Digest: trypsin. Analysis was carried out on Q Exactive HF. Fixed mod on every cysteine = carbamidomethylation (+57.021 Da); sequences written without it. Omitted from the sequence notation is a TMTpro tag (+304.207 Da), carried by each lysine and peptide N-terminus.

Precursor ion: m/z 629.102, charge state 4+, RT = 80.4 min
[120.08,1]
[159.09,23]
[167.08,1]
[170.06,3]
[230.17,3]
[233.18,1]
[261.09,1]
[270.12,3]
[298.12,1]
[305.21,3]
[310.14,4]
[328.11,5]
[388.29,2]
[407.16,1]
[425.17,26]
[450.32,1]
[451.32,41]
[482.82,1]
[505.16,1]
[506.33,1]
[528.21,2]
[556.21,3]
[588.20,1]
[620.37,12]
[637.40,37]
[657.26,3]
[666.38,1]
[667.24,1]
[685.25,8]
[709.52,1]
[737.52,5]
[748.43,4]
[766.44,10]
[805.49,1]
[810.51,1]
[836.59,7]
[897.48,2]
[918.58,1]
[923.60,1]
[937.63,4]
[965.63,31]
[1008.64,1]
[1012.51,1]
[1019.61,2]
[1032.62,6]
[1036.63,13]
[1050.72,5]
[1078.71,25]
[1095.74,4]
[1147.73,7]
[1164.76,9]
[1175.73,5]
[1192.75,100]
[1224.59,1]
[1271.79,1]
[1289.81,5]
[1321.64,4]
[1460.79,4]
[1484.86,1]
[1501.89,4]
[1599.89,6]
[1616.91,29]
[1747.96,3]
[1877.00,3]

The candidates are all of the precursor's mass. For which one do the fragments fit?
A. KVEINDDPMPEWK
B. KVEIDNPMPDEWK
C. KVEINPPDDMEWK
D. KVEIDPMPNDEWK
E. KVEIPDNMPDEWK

C; KVEINPPDDMEWK. The matched b and y ions number 11 for A, 9 for B, 17 for C, 9 for D and 9 for E.

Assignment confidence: very high
Fragment matches:
m/z 159.09: imm. W
m/z 261.09: int ME
m/z 305.21: intact tag
m/z 310.14: int PPD
m/z 328.11: int PDD
m/z 425.17: int PPDD
m/z 451.32: y1
m/z 556.21: int PPDDM
m/z 588.20: int PDDME
m/z 620.37: y2-NH3
m/z 637.40: y2
m/z 685.25: int PPDDME
m/z 709.52: a1
m/z 737.52: b1
m/z 748.43: y3-H2O
m/z 766.44: y3
m/z 836.59: b2
m/z 897.48: y4
m/z 937.63: a3
m/z 965.63: b3
m/z 1012.51: y5
m/z 1050.72: a4
m/z 1078.71: b4
m/z 1164.76: a5
m/z 1175.73: b5-NH3
m/z 1192.75: b5
m/z 1224.59: y7
m/z 1271.79: b6-H2O
m/z 1289.81: b6
m/z 1321.64: y8
m/z 1484.86: b8-NH3
m/z 1501.89: b8
m/z 1599.89: b9-NH3
m/z 1616.91: b9
m/z 1747.96: b10
m/z 1877.00: b11